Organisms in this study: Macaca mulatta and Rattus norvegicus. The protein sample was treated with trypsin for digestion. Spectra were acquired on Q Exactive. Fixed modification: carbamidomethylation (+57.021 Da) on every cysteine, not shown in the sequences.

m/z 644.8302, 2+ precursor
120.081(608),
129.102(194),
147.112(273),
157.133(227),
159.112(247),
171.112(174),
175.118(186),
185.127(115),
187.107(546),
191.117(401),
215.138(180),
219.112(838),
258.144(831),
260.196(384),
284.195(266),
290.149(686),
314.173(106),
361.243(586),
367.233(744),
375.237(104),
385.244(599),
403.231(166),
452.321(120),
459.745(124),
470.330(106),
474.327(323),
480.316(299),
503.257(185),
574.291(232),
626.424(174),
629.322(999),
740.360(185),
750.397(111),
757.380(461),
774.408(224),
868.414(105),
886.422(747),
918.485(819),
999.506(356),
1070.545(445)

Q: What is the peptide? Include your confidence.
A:
- FAALEQPEVER (99%)

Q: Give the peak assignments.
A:
629.322 y5
219.112 b2
886.422 b8
290.149 b3
120.081 imm F
757.380 b7
1070.545 y9
191.117 a2
999.506 y8
157.133 int AL-CO
175.118 y1
740.360 b7-NH3
403.231 b4
185.127 int AL
868.414 b8-H2O
375.237 a4